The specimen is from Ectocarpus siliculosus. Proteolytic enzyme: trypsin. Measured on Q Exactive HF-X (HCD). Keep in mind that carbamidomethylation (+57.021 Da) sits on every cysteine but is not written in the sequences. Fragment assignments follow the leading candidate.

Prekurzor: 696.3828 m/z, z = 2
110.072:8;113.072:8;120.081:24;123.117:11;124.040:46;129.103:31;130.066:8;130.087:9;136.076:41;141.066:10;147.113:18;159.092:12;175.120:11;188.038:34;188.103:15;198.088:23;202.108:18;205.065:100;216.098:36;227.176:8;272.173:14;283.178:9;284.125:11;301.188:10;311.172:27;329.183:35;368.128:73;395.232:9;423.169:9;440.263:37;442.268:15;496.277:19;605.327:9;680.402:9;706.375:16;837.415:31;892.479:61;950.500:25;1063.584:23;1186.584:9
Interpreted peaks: y1-H2O (129.10), y1-NH3 (130.09), y1 (147.11), a2 (188.10), b2-H2O (198.09), b2 (216.10), a3 (301.19), b3-H2O (311.17), b3 (329.18), b4 (442.27), y6 (605.33), y7 (706.38), y8 (837.42), y9 (950.50), y10 (1063.58)
Best hit: NTILIMTSNLGSK, 0.99
Modified residues: none; Error: +1.5 ppm; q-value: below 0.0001; Protein match: ATP-dependent Clp protease ATP-binding subunit clpA homolog (clpC, D1J7B8); Neutral mass: 1390.751 Da; Order not shown by the fragments: N1-T2, S8-S12
Probable co-eluting peptide: GM[Oxidation]YMPDAITTFK, 2+, precursor 695.82. Ions: b2 (205.07), b3 (368.13), y3 (395.23), y4 (496.28), y6 (680.40), y8 (892.48), y10 (1186.58)